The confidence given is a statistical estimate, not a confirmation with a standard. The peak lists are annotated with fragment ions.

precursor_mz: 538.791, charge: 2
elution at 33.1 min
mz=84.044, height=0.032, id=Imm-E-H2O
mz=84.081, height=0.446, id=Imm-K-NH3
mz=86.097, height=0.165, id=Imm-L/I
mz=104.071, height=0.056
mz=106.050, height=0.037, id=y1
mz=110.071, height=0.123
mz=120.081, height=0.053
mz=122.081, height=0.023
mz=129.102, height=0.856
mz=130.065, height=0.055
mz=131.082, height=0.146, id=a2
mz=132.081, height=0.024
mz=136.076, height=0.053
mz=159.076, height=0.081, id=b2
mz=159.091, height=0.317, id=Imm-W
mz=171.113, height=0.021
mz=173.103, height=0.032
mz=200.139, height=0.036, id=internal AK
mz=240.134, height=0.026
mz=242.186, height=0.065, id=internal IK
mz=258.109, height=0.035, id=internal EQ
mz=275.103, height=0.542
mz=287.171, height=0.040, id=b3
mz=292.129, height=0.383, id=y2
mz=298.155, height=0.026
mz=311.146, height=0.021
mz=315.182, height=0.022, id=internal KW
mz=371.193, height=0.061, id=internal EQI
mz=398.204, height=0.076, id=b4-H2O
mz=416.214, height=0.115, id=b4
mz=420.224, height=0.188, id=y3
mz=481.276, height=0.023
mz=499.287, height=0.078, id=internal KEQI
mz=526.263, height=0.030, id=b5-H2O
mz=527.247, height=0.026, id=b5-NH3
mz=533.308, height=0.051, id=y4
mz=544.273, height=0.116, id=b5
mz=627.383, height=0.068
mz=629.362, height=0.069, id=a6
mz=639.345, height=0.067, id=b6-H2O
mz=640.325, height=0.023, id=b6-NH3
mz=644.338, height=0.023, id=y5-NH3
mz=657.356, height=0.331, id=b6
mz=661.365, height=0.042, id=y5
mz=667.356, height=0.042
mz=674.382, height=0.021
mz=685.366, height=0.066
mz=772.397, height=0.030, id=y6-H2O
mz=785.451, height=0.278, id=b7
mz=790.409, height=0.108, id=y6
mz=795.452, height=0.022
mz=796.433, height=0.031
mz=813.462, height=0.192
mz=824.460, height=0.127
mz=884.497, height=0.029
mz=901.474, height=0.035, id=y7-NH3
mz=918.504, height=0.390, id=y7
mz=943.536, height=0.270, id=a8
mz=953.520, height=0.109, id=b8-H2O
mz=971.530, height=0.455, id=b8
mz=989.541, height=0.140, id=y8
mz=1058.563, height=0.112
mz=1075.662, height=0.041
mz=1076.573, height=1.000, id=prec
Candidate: SAKEQIKWS (near certain)
Molecular formula: C48H77N13O15 | Bonds covered: 8 of 8 | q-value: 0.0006 | Residues the ladder does not order: none

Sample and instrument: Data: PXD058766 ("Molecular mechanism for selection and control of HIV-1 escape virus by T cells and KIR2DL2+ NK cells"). The study's record names Homo sapiens and Human immunodeficiency virus 1. Experimental condition: strain: CD4.221-C*12:02; material: B lymphoblastoid cells; treatment: HIV-1 NL4-3 PolV472A infection; genotype: virus Pol V472A mutant; time: 3 days post infection; extract: HLA class I peptides (W6/32 immunoprecipitation); fraction: odd fraction pool. Proteolytic digestion was not part of the sample preparation. The instrument used was Q Exactive HF.